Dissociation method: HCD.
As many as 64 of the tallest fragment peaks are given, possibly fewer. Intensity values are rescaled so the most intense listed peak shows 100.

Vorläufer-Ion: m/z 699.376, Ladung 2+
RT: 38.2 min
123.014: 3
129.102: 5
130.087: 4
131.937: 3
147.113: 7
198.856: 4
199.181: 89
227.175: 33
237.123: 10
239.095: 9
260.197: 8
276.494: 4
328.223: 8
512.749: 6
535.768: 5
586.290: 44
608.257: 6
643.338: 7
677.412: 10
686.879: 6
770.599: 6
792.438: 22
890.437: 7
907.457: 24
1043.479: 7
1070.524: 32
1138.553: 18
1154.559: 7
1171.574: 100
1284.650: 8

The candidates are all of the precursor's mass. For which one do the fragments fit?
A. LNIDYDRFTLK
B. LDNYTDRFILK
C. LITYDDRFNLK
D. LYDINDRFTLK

C, namely LITYDDRFNLK.

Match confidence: 0.99
Ion assignments:
mz,ion
129.102,y1-H2O+
130.087,y1-NH3+
147.113,y1+
199.181,a2+
227.175,b2+
260.197,y2+
328.223,b3+
535.768,y8++
586.290,y9++
677.412,y5+
792.438,y6+
890.437,y7-NH3+
907.457,y7+
1070.524,y8+
1138.553,b9+
1154.559,y9-NH3+
1171.574,y9+
1284.650,y10+